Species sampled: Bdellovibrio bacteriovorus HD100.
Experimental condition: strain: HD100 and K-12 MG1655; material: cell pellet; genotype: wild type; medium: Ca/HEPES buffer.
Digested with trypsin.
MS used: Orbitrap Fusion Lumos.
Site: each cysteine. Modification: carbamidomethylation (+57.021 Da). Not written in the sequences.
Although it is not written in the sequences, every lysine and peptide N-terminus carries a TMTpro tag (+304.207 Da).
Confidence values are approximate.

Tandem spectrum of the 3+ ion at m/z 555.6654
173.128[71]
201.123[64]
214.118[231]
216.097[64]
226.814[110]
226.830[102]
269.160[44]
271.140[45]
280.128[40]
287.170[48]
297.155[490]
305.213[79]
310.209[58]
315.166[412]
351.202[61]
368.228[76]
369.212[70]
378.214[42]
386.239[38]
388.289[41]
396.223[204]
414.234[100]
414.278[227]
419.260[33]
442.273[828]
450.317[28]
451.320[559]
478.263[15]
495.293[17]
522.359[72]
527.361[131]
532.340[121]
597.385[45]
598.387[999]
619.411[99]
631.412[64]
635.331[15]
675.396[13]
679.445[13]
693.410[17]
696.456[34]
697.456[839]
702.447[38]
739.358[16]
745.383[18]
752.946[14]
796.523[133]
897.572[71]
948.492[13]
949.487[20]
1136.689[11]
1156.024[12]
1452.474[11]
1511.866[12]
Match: NLVATGADPAK, probability 0.90
Monoisotopic mass: 1663.9754 Da
Precursor error: -0.6 ppm
Matched intensity: 16%
From protein: Phosphoribosylformylglycinamidine synthase subunit PurL (purL, Q6MIZ0)
Organism: Bdellovibrio bacteriovorus
Labelled peaks: 451.320 y1+, 522.359 y2+, 619.411 y3+, 310.209 y3++, 419.260 b1+, 532.340 b2+, 631.412 b3+, 702.447 b4+, 305.213 tag ion